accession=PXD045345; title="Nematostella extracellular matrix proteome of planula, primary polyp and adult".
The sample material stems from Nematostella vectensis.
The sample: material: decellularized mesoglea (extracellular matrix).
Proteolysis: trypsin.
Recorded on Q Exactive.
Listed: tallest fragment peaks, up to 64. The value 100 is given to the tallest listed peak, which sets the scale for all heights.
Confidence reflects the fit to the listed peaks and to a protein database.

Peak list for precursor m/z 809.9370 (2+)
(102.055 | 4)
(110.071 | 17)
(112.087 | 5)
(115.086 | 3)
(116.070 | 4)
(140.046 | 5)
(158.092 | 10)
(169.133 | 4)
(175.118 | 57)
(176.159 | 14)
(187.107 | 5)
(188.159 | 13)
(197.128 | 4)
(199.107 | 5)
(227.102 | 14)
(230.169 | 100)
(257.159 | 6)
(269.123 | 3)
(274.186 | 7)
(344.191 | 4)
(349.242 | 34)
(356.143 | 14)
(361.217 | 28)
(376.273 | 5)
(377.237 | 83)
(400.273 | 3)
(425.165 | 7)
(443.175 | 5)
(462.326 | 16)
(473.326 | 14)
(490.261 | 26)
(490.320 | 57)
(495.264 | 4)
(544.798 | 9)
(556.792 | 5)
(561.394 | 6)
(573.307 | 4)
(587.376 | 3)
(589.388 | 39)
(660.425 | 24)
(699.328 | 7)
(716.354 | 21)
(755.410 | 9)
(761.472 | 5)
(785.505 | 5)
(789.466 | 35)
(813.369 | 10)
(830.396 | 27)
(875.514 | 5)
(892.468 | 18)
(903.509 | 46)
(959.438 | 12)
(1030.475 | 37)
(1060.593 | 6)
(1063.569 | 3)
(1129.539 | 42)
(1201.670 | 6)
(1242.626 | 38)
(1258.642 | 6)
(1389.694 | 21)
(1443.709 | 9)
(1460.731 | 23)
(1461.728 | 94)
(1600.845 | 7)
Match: [TMT6plex]-FIVAENPEESVR 99%
PTMs: a TMT 6/10/11-plex tag on the N-terminus | Molecular formula: C69[13C]4H116N17[15N]O23 | Share of listed intensity explained: 72% | Bonds covered: 10 of 11 | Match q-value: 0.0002 | Precursor neutral mass: 1617.859 Da | Order taken from the database: P7-E8
Fragment annotation: 102.055 (imm E) | 112.087 (imm R-NH3) | 158.092 (y1-NH3) | 175.118 (y1) | 187.107 (internal SV) | 199.107 (internal PE-CO) | 227.102 (internal PE) | 230.169 (cleaved tag) | 257.159 (y2-NH3) | 274.186 (y2) | 344.191 (y3-NH3) | 349.242 (a1) | 356.143 (internal PEE) | 361.217 (y3) | 377.237 (b1) | 443.175 (internal PEES) | 462.326 (a2) | 490.261 (y4) | 490.320 (b2) | 561.394 (a3) | 589.388 (b3) | 660.425 (b4) | 699.328 (y6-NH3) | 716.354 (y6) | 761.472 (a5) | 789.466 (b5) | 813.369 (y7-NH3) | 830.396 (y7) | 875.514 (a6) | 903.509 (b6) | 959.438 (y8) | 1030.475 (y9) | 1129.539 (y10) | 1242.626 (y11) | 1258.642 (b9)